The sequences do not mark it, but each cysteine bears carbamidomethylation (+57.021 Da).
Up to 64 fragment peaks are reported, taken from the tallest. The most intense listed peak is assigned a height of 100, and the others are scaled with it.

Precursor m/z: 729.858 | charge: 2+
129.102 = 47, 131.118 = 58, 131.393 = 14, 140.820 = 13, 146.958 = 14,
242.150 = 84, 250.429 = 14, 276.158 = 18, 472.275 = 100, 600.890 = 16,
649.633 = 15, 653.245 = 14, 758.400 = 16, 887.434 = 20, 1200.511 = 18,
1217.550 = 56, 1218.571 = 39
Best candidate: LQNTDEGTQPVEK
Estimated confidence: highly likely
Molecular formula: C60H99N17O25
Calculated mass: 1457.6998 Da
Cleavages seen: 5 of 12
Order not shown by the fragments: L1-Q2, N3-D5, G7-Q9, P10-V11, E12-K13
Peak assignments:
129.102 = 47 <y1-H2O>, 131.118 = 58 <?>, 131.393 = 14 <?>, 140.820 = 13 <?>, 146.958 = 14 <?>,
242.150 = 84 <b2>, 250.429 = 14 <?>, 276.158 = 18 <y2>, 472.275 = 100 <y4>, 600.890 = 16 <?>,
649.633 = 15 <?>, 653.245 = 14 <?>, 758.400 = 16 <y7>, 887.434 = 20 <y8>, 1200.511 = 18 <?>,
1217.550 = 56 <y11>, 1218.571 = 39 <?>

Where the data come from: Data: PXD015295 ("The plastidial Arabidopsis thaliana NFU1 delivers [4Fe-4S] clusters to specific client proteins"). The biological source of the sample is Arabidopsis thaliana. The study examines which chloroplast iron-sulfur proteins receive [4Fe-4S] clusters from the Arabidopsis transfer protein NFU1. Digestion was done with trypsin. The peptides were measured on Q Exactive. Fragment m/z values are singly charged equivalents where a charge could be assigned, and as recorded otherwise.